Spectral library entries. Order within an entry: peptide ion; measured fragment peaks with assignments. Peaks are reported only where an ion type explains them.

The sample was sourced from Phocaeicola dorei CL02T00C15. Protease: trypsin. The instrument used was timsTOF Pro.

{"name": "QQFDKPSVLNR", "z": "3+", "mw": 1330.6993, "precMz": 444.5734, "Mz": [239.112, 240.099, 244.127, 272.135, 289.160, 343.203, 385.220, 386.181, 402.245, 407.251, 438.571, 464.764, 501.208, 501.314, 538.298, 570.337, 571.319, 588.344, 593.318, 593.814, 602.330, 629.305, 667.391, 668.369, 685.398, 813.491, 928.519], "rel_int": [0.056, 0.042, 0.041, 0.048, 0.071, 0.246, 0.037, 0.060, 0.525, 0.112, 0.181, 0.079, 0.214, 0.232, 0.277, 0.045, 0.048, 0.623, 0.044, 0.166, 0.053, 0.155, 0.042, 0.084, 1.000, 0.027, 0.027], "assignment": ["b2-H2O", "b2-NH3", "internal DK", "y2-NH3", "y2", "y6²⁺", "y3-NH3", "b3-H2O", "y3", "y7²⁺", "precursor-H2O³⁺", "y8²⁺", "b4-H2O", "y4", "y9²⁺", "y5-H2O", "y5-NH3", "y5", "y10-H2O²⁺", "y10-NH3²⁺", "y10²⁺", "b5-H2O", "y6-H2O", "y6-NH3", "y6", "y7", "y8"]}
Estimated probability: 99%

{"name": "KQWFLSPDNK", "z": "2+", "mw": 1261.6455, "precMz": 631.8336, "Mz": [261.157, 443.236, 456.211, 473.234, 558.776, 560.268, 590.298, 623.320, 673.348, 703.391, 790.423, 820.423, 1002.502, 1006.490], "rel_int": [0.275, 0.570, 0.229, 0.656, 0.247, 0.836, 0.283, 0.836, 1.000, 0.293, 0.298, 0.476, 0.229, 0.555], "assignment": ["y2", "b3", "y4-NH3", "y4", "b9²⁺", "y5", "b4", "precursor-NH3²⁺", "y6", "b5", "b6", "y7", "b8", "y8"]}
Estimated probability: 99%

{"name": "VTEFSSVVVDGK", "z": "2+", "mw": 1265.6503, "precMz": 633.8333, "Mz": [312.158, 319.161, 322.142, 330.166, 418.231, 421.208, 477.232, 517.301, 533.766, 546.251, 575.304, 584.298, 616.370, 624.820, 625.321, 703.394, 732.369, 750.365, 772.419, 790.430, 937.499, 1066.546, 1067.544, 1167.586], "rel_int": [0.268, 0.234, 0.056, 0.131, 0.326, 0.057, 0.140, 0.394, 0.073, 0.063, 0.088, 0.097, 0.108, 0.120, 0.422, 0.659, 0.078, 0.055, 0.092, 1.000, 0.647, 0.336, 0.338, 0.134], "assignment": ["b3-H2O", "y3", "internal FSS", "b3", "y4", "internal FSSV", "b4", "y5", "y10²⁺", "b5-H2O", "y11-H2O²⁺", "y11²⁺", "y6", "precursor-H2O²⁺", "precursor-NH3²⁺", "y7", "b7-H2O", "b7", "y8-H2O", "y8", "y9", "y10", "y10 isotope", "y11"]}
Estimated probability: 99%

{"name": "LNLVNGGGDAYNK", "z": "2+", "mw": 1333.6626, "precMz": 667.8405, "Mz": [228.138, 244.130, 341.222, 424.220, 658.837, 659.315, 724.328, 781.343, 895.388, 994.463], "rel_int": [0.218, 0.182, 0.802, 0.263, 0.353, 0.486, 0.240, 0.730, 1.000, 0.373], "assignment": ["b2", "y2-NH3", "b3", "y3", "precursor-H2O²⁺", "precursor-NH3²⁺", "y7", "y8", "y9", "y10"]}
Estimated probability: 99%

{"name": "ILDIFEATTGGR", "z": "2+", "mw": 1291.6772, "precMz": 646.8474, "Mz": [289.159, 342.201, 373.183, 390.209, 455.286, 489.272, 491.258, 562.295, 590.312, 673.326, 691.336, 731.391, 838.402, 951.493, 1066.516], "rel_int": [0.123, 0.685, 0.096, 0.162, 0.162, 0.191, 0.238, 0.730, 0.099, 0.103, 0.913, 0.116, 1.000, 0.202, 0.366], "assignment": ["y3", "b3", "y4-NH3", "y4", "b4", "internal LDIF", "y5", "y6", "y11²⁺", "y7-H2O", "y7", "b6", "y8", "y9", "y10"]}
Estimated probability: 99%

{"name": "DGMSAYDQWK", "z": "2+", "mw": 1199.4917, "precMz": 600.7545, "Mz": [373.117, 391.124, 444.155, 461.253, 505.729, 576.275, 591.746, 625.239, 739.341, 810.376, 897.406], "rel_int": [0.146, 0.066, 0.055, 0.054, 0.090, 0.340, 0.099, 0.075, 0.575, 0.411, 1.000], "assignment": ["b4-H2O", "b4", "b5-H2O", "y3", "y8-H2O²⁺", "y4", "precursor-H2O²⁺", "b6", "y5", "y6", "y7"]}
Estimated probability: 99%